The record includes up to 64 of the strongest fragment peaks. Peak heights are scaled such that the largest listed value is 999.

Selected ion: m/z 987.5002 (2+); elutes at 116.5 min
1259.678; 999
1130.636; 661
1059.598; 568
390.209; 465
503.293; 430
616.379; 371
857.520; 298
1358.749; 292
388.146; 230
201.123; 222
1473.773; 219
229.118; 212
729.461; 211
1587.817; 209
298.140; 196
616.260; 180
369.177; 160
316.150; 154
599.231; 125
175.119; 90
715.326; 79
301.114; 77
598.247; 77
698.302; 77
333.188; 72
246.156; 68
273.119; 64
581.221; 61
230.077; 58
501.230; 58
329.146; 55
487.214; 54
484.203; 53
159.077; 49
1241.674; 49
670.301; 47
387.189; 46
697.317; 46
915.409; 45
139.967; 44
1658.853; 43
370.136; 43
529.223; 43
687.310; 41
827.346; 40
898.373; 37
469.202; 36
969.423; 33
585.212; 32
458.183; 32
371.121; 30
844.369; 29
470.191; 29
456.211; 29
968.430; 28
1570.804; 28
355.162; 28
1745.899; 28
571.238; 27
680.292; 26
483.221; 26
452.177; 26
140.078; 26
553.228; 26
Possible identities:
#1 DLSANDVEAAMQIILGSAR | almost certain
Molecular formula: C82H140N24O30S
Protein: Large ribosomal subunit protein uL11 (rplK, A1B011)
Residues: 124-142
Order not fixed by the main ion series: D1-L2, A10-M11
Identified fragments:
175.119,y1
246.156,y2
333.188,y3
390.209,y4
503.293,y5
616.379,y6
729.461,y7
857.520,y8
1059.598,y10
1130.636,y11
1259.678,y12
1358.749,y13
1473.773,y14
1587.817,y15
1658.853,y16
1745.899,y17
229.118,b2
316.150,b3
387.189,b4
501.230,b5
616.260,b6
715.326,b7
844.369,b8
915.409,b9
1241.674,y12-H2O
1570.804,y15-NH3
298.140,b3-H2O
369.177,b4-H2O
483.221,b5-H2O
484.203,b5-NH3
598.247,b6-H2O
599.231,b6-NH3
697.317,b7-H2O
698.302,b7-NH3
827.346,b8-NH3
898.373,b9-NH3
968.430,b10-H2O
969.423,b10-NH3
201.123,a2
159.077,int(SA)
230.077,int(ND)
273.119,int(SAN)
301.114,int(AND)
329.146,int(NDV)
388.146,int(SAND)

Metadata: The sample derives from Paracoccus denitrificans SD1. Recorded for this sample: material: cells. Cleaved with trypsin. Instrument: Orbitrap Exploris 480 (fragmentation by HCD).